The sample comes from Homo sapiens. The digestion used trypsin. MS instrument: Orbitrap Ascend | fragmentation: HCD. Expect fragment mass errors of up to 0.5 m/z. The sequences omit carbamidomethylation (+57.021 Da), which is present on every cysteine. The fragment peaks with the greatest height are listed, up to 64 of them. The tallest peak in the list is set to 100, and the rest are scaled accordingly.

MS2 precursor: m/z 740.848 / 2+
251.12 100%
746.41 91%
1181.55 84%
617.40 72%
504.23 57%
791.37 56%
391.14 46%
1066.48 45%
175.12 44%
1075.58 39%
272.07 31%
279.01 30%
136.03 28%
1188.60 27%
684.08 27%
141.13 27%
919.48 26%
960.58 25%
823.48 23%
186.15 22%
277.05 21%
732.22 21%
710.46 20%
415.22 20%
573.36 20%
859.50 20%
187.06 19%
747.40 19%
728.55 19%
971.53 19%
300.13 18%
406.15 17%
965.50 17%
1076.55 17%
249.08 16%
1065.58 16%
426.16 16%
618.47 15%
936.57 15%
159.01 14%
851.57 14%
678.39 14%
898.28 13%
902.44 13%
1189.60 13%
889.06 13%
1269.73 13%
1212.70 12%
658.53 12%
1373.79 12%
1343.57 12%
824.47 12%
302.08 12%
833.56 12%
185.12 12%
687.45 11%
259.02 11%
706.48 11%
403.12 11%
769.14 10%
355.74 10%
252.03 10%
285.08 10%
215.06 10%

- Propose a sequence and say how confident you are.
  LWDFQGFECIR[+10.0083]
Reliability: near certain

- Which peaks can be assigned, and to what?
  - imm W, 159.01
- y1, 185.12
- a2, 272.07
- b2, 300.13
- b3, 415.22
- y6, 791.37
- y7-NH3, 902.44
- y7, 919.48
- y8, 1066.48
- y9, 1181.55